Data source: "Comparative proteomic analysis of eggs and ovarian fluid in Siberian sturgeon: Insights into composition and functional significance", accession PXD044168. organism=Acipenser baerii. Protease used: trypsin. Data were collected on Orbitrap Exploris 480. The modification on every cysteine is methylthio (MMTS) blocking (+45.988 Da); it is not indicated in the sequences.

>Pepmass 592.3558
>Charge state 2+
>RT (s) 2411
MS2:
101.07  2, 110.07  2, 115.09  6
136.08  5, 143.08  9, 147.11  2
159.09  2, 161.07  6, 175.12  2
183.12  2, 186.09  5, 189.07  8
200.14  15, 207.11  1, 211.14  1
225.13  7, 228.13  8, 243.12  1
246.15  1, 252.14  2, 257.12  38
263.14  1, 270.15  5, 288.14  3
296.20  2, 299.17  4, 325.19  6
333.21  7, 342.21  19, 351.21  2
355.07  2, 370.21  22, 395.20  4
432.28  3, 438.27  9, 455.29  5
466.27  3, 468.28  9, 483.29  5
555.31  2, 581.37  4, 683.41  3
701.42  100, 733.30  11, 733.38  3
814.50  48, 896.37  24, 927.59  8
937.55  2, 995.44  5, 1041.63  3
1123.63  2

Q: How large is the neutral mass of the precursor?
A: Neutral mass: 1182.697 Da; formula: (m/z − 1.00728) × 2.

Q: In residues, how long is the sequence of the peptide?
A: The peptide has 12 residues.

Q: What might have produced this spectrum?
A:
  AANILPTAVVSK, very strong

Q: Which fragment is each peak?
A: 115.09: a2 | 143.08: b2 | 147.11: y1 | 186.09: int. AN | 200.14: int. NI-28 | 211.14: int. LP | 228.13: int. NI | 257.12: b3 | 299.17: int. ANI | 333.21: y3 | 342.21: a4 | 351.21: y7^2 | 370.21: b4 | 432.28: y4 | 438.27: int. NILP | 455.29: y9-18^2 | 466.27: b5-17 | 468.28: int. PTAVV | 483.29: b5 | 555.31: int. PTAVVS | 683.41: y7-18 | 701.42: y7 | 814.50: y8 | 927.59: y9 | 1041.63: y10

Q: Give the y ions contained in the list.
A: y1, y3, y4, y7, y8, y9 and y10.